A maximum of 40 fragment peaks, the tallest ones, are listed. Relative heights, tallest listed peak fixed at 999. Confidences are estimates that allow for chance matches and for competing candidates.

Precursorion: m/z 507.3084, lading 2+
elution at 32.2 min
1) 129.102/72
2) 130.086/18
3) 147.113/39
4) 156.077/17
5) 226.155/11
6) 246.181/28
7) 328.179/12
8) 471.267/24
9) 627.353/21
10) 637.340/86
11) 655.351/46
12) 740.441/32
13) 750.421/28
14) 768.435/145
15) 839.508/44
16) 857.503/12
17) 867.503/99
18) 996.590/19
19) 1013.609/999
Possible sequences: {"RLSNPSLVK": "99%"}
Modifications: none
Mass error: -0.7 ppm
Share of listed intensity explained: 97%
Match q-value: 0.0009
Protein: Bromodomain adjacent to zinc finger domain protein 1A (BAZ1A, Q9NRL2)
Position in protein: 590-598
Species: Homo sapiens
Observed mass: 1012.602 Da
Fragment matches:
129.102: y1-H2O
130.086: y1-NH3
147.113: y1
246.181: y2
328.179: b6++
471.267: b4
627.353: a6
637.340: b6-H2O
655.351: b6
740.441: a7
750.421: b7-H2O
768.435: b7
839.508: a8
857.503: y8
867.503: b8
1013.609: parent

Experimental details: The material is from Homo sapiens. No protease step here; the peptides were measured undigested. Analysis was carried out on Orbitrap Fusion Lumos.